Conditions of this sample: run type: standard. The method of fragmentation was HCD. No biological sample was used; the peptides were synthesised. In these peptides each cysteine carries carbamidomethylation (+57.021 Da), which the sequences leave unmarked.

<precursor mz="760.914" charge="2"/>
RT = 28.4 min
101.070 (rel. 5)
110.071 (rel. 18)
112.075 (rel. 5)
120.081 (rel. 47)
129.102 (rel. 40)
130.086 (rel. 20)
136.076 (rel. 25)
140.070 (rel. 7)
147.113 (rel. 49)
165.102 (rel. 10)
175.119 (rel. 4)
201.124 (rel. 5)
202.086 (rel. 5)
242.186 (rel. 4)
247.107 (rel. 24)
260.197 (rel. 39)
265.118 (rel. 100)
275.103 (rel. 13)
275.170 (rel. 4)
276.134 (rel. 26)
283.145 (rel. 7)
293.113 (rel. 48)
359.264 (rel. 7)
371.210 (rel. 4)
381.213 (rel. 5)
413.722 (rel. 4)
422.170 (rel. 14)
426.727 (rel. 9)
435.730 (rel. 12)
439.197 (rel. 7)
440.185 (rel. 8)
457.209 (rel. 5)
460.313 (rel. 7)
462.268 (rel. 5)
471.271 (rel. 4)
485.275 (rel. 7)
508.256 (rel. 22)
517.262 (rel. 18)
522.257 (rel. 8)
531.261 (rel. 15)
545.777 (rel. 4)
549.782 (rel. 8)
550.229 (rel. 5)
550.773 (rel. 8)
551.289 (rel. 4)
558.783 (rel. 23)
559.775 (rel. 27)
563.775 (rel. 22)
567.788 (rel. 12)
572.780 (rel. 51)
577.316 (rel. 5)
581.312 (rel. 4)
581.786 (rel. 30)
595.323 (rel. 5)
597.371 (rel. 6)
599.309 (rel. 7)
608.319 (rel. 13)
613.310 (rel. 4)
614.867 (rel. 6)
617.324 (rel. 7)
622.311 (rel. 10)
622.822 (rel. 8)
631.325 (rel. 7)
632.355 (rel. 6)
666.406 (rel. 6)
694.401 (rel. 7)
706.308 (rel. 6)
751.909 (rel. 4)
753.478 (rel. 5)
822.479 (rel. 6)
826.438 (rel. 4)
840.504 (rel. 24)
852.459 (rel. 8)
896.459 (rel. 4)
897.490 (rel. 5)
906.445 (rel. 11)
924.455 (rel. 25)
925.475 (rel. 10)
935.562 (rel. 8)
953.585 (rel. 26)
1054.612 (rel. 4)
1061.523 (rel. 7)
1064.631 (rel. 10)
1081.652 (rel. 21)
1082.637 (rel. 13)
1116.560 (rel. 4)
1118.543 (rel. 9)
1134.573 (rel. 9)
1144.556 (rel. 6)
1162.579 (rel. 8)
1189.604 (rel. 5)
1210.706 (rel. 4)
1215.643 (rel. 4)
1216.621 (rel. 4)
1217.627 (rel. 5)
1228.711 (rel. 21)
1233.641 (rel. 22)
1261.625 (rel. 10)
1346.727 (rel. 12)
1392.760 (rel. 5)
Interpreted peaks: 147.113 [y1], 260.197 [y2], 359.264 [y3], 460.313 [y4], 597.371 [y5], 753.478 [y6], 840.504 [y7], 953.585 [y8], 1081.652 [y9], 1228.711 [y10], 614.867 [y10++], 293.113 [b2], 440.185 [b3], 924.455 [b7], 1061.523 [b8], 531.261 [b8++], 1162.579 [b9], 581.786 [b9++], 1261.625 [b10], 631.325 [b10++], 129.102 [y1-H2O], 130.086 [y1-NH3], 242.186 [y2-H2O], 822.479 [y7-H2O], 935.562 [y8-H2O], 1064.631 [y9-NH3], 1210.706 [y10-H2O], 275.103 [b2-H2O], 422.170 [b3-H2O], 550.229 [b4-H2O], 906.445 [b7-H2O], 522.257 [b8-H2O++], 1144.556 [b9-H2O], 572.780 [b9-H2O++], 622.311 [b10-H2O++], 265.118 [a2], 896.459 [a7], 1134.573 [a9], 1233.641 [a10], 751.909 [precursor-H2O++], 201.124 [internal LS], 276.134 [internal FQ], 439.197 [internal YFQ], 101.070 [Q immonium], 110.071 [H immonium], 120.081 [F immonium], 136.076 [Y immonium]
Top candidate: EYFQLSRHTVIK
Estimated probability: 99%
Molecular formula: C70H109N19O19; Monoisotopic mass: 1519.8147 Da; Intensity explained: 66%; Bonds covered: 10 of 11; Observed mass: 1519.813 Da